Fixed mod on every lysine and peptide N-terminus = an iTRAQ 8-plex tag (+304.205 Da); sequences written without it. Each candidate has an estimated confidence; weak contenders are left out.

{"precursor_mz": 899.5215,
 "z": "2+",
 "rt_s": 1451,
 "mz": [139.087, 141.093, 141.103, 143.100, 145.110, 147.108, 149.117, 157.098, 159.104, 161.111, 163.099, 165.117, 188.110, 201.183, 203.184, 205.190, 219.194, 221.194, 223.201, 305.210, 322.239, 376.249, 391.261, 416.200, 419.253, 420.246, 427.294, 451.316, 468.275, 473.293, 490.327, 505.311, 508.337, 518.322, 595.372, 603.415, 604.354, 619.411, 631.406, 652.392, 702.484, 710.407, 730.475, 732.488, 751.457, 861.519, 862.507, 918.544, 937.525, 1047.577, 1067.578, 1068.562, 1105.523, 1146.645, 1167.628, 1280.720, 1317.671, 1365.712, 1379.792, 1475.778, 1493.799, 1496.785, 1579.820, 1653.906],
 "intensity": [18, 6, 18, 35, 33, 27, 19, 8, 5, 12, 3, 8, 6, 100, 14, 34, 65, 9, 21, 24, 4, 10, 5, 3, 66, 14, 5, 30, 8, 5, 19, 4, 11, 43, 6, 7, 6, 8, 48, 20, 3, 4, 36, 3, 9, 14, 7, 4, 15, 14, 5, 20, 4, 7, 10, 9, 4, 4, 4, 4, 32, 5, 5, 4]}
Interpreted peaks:
| m/z | ion |
|---|---|
| 451.316 | y1 |
| 508.337 | y2 |
| 595.372 | y3 |
| 652.392 | y4 |
| 751.457 | y5 |
| 937.525 | y7 |
| 1068.562 | y8 |
| 1167.628 | y9 |
| 1280.720 | y10 |
| 1379.792 | y11 |
| 419.253 | b1 |
| 518.322 | b2 |
| 631.406 | b3 |
| 730.475 | b4 |
| 861.519 | b5 |
| 918.544 | b6 |
| 1047.577 | b7 |
| 1146.645 | b8 |
| 391.261 | a1 |
| 490.327 | a2 |
| 603.415 | a3 |
| 702.484 | a4 |
| 305.210 | cleaved tag |
Top hit: NVLVMGEVGSGK
Certainty: 99%
Could also be: n/a
Theoretical neutral mass: 1797.0280 Da | Bonds covered: 11 of 11 | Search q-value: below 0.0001 | From protein: Dynein light intermediate chain (A0A3Q1H4S3) | Position in protein: 55-66 | Species: Acanthochromis polyacanthus | Observed mass: 1797.028 Da

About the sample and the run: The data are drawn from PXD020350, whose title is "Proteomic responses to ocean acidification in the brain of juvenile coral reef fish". The sample originates from Acanthochromis polyacanthus. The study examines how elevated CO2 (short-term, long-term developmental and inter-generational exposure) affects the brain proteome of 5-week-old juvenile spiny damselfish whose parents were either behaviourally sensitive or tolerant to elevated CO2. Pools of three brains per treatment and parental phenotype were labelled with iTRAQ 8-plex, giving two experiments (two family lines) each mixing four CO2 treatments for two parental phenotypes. Sample conditions: material: whole brain; time: juvenile, 5 weeks old; extract: protein, tryptic peptides, SCX fractionated; mixed channels: control and elevated CO2 (short-term, long-term, inter-generational) for sensitive and tolerant parental phenotypes. The digest was prepared with trypsin. Acquisition instrument: Q Exactive HF.